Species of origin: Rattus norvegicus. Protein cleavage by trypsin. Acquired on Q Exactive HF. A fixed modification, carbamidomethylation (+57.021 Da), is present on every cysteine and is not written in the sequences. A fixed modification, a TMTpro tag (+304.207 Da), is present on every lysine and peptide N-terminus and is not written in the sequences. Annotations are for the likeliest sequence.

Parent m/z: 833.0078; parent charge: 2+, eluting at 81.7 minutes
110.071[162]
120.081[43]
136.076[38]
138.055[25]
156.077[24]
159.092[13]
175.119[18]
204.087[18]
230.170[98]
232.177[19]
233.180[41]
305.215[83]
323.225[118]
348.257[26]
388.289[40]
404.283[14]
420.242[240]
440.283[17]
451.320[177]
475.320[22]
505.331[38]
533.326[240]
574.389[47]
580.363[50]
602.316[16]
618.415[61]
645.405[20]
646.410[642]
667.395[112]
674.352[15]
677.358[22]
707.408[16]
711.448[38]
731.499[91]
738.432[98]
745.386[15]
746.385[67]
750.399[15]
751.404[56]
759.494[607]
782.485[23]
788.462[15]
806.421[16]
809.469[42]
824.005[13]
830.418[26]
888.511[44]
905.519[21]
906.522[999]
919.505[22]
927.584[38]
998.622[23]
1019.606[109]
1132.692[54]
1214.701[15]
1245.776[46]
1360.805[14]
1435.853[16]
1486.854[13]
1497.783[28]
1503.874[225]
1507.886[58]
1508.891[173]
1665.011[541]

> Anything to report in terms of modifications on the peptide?
Modifications to report: none.

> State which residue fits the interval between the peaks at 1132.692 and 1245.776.
The distance between the peaks is 113.084, which fits the residue mass of leucine or isoleucine (L/I), 113.084.

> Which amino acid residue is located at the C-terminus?
Lysine [K].

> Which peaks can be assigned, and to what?
451.320,y1 +K
580.363,y2 +E
667.395,y3 +S
738.432,y4 +A
809.469,y5 +A
906.522,y6 +P
1019.606,y7 +I
1132.692,y8 +L
1245.776,y9 +I
420.242,b1 +D
533.326,b2 +I
646.410,b3 +L
759.494,b4 +I
927.584,b6 +PA
998.622,b7 +A
1214.701,b9 +SE
888.511,y6-H2O
505.331,a2
618.415,a3
731.499,a4
824.005,p-H2O(2+)
1665.011,p
305.215,whole tag

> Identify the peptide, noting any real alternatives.
DILIPAASEK (secure)